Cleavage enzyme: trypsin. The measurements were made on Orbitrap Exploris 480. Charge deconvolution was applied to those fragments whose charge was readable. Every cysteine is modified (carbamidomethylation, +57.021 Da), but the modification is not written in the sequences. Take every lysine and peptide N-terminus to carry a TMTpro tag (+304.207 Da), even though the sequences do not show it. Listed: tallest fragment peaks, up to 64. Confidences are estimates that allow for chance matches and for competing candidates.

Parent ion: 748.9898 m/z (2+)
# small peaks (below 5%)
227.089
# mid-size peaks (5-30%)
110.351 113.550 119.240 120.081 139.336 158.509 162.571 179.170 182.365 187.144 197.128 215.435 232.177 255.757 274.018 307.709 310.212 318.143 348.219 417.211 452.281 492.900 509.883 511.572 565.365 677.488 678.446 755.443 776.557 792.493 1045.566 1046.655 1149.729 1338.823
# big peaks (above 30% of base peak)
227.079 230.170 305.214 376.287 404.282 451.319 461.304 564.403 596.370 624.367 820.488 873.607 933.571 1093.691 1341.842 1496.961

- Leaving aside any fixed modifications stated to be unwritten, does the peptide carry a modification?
  No modification to report.

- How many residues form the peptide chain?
  Residue count: 8.

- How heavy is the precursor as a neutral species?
  The calculation (m/z − 1.00728) × 2 returns 1495.965 Da.

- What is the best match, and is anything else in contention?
    VGYPVIIK, confident, 99%

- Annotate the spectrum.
    197.128 int. PV
  305.214 intact tag
  310.212 int. PVI
  318.143 int. GYP
  376.287 a1
  404.282 b1
  417.211 int. GYPV
  451.319 y1
  461.304 b2
  564.403 y2
  596.370 a3
  624.367 b3
  677.488 y3
  776.557 y4
  792.493 a5
  820.488 b5
  873.607 y5
  933.571 b6
  1046.655 b7
  1093.691 y7
  1496.961 prec

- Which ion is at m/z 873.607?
  Peak m/z 873.607 -> y5: the last 5 residues (PVIIK), charge 1+.